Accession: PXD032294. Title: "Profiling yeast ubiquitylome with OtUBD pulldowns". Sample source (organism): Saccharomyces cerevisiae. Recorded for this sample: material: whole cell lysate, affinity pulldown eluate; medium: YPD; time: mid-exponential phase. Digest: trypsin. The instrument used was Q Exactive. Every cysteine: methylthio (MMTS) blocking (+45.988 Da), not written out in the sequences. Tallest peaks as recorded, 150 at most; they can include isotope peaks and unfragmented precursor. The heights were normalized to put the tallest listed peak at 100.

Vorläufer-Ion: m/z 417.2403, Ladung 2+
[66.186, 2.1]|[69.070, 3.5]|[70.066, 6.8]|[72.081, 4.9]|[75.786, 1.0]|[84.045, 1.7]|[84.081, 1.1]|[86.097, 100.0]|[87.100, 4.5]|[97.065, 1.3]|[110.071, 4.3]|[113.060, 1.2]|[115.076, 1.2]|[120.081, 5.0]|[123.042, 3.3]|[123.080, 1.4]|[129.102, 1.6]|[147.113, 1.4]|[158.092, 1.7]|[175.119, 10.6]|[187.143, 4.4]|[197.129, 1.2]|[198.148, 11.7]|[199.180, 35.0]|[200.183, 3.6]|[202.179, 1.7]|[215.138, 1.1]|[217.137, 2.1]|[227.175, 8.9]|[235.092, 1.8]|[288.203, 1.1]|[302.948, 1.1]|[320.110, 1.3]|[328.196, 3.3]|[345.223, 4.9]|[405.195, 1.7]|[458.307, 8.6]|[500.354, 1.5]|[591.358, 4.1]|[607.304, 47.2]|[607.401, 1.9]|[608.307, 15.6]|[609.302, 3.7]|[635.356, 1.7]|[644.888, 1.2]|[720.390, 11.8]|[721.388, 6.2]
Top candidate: ILCLGIR
Estimated confidence: 99%
Modified residues: only the fixed ones
Matched intensity: 76%
Protein: GPI transamidase component GAA1 (GAA1, P39012)
Location: 273-279
Taxon: Saccharomyces cerevisiae
Residues the ladder does not order: none
Annotated peaks:
86.097  imm. L/I
87.100  imm. L/I M+1
158.092  y1-NH3
175.119  y1
199.180  a2
200.183  a2 M+1
227.175  b2
288.203  y2
320.110  int(CLG)
328.196  y3-NH3
345.223  y3
458.307  y4
607.304  y5
608.307  y5 M+1
720.390  y6
721.388  y6 M+1